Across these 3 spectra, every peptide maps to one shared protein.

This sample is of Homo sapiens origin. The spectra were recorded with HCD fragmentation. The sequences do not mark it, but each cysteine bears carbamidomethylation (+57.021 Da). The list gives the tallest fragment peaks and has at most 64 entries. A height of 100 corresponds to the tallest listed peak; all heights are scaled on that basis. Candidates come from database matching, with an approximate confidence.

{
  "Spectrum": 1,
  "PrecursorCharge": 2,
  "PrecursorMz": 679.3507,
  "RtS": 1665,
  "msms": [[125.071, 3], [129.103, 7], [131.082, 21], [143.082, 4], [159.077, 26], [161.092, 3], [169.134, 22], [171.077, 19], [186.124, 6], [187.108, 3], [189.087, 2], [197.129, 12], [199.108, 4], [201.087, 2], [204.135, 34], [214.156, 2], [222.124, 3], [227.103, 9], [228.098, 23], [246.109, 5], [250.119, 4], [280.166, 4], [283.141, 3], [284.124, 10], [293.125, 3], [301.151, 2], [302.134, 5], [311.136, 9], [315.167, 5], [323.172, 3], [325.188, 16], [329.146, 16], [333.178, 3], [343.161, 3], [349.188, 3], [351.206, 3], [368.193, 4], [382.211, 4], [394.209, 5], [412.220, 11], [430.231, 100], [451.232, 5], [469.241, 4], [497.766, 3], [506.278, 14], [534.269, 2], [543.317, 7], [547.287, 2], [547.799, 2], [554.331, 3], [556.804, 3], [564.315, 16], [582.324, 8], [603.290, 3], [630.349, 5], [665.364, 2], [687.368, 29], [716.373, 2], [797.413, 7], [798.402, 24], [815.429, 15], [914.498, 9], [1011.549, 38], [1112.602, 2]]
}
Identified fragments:
204.135 y2
333.178 y3
430.231 y4
543.317 y5
630.349 y6
687.368 y7
815.429 y8
914.498 y9
1011.549 y10
506.278 y10^2+
1112.602 y11
556.804 y11^2+
159.077 b2
246.109 b3
129.103 y1-H2O
186.124 y2-H2O
187.108 y2-NH3
315.167 y3-H2O
412.220 y4-H2O
797.413 y8-H2O
798.402 y8-NH3
497.766 y10-NH3^2+
547.799 y11-H2O^2+
228.098 b3-H2O
329.146 b4-H2O
131.082 a2
161.092 int(ST-CO)
169.134 int(PV-CO)
171.077 int(ST-H2O)
189.087 int(ST)
197.129 int(PV)
199.108 int(TP)
227.103 int(PE)
284.124 int(PEG)
325.188 int(PVQ)
382.211 int(PVQG)
469.241 int(PVQGS)
582.324 int(PVQGSI)
Matches:
1. SASTPVQGSIPEGK, probability 0.99

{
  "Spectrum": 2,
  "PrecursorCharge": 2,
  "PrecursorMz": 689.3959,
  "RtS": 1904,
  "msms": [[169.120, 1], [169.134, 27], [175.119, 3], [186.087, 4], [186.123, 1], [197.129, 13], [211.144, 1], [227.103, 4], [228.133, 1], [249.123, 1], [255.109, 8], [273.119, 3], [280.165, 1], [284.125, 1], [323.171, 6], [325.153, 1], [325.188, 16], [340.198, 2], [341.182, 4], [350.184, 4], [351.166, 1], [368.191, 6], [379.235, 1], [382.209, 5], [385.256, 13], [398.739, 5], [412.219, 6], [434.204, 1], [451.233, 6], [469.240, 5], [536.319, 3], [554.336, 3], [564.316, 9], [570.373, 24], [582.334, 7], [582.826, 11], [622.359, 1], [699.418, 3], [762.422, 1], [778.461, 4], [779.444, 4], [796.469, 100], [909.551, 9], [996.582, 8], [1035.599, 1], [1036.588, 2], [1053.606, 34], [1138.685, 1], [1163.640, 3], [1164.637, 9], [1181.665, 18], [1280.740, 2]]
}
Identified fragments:
175.119 y1
385.256 y3
570.373 y5
699.418 y6
796.469 y7
398.739 y7^2+
909.551 y8
996.582 y9
1053.606 y10
1181.665 y11
1280.740 y12
197.129 b2
325.188 b3
382.209 b4
469.240 b5
778.461 y7-H2O
779.444 y7-NH3
1035.599 y10-H2O
1036.588 y10-NH3
1164.637 y11-NH3
582.826 y11-NH3^2+
451.233 b5-H2O
564.316 b6-H2O
169.134 a2
186.087 int(QG)
186.123 int(GK)
211.144 int(IP)
227.103 int(PE)
228.133 int(VQ)
255.109 int(QGS-H2O)
273.119 int(QGS)
284.125 int(PEG)
412.219 int(PEGK)
622.359 int(PEGKPL)
Matches:
1. PVQGSIPEGKPLR, probability 0.99

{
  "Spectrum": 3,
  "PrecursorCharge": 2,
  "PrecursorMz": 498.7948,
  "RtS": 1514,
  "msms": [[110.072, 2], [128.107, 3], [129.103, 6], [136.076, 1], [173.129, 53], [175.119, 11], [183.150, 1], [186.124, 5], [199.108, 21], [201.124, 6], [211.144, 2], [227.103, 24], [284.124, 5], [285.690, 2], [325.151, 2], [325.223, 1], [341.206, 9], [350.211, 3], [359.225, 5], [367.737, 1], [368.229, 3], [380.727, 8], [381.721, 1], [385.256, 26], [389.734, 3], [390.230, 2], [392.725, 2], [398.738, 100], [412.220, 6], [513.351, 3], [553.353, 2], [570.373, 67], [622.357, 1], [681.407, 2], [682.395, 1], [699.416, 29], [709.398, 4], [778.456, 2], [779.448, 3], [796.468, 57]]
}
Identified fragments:
175.119 y1
385.256 y3
513.351 y4
570.373 y5
285.690 y5^2+
699.416 y6
350.211 y6^2+
796.468 y7
398.738 y7^2+
201.124 b2
368.229 y3-NH3
681.407 y6-H2O
682.395 y6-NH3
341.206 y6-H2O^2+
778.456 y7-H2O
779.448 y7-NH3
389.734 y7-H2O^2+
173.129 a2
183.150 int(IP-CO)
186.124 int(GK)
199.108 int(PE-CO)
211.144 int(IP)
227.103 int(PE)
284.124 int(PEG)
412.220 int(PEGK)
622.357 int(PEGKPL)
Matches:
1. SIPEGKPLR, probability 0.99

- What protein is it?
  Arf-GAP domain and FG repeat-containing protein 2 (AGFG2, O95081).

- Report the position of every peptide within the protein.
  SASTPVQGSIPEGK (160-173), PVQGSIPEGKPLR (164-176), SIPEGKPLR (168-176).

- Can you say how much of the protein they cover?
  17 of 481 residues covered (4%).